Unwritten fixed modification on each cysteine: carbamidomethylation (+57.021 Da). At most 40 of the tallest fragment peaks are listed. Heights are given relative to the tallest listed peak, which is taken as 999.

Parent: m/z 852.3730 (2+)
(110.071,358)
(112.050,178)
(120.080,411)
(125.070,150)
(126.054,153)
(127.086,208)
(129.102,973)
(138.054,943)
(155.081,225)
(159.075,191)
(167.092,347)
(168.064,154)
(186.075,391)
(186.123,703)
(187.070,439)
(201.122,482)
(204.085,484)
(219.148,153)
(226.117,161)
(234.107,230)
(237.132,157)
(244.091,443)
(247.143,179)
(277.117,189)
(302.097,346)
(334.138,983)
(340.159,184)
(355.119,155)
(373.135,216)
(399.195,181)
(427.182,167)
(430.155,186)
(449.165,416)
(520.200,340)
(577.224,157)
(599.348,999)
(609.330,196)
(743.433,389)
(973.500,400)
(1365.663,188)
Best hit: unidentified
Precursor neutral mass: 1702.731 Da

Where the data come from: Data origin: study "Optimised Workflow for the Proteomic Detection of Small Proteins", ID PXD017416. Organism: Bacillus subtilis subsp. subtilis str. 168. Experimental condition: strain: 168 trp+; material: cells (intracellular proteins); extract: Lys-C digest; method: Q Exactive, HCD. MS/MS fragmentation: HCD.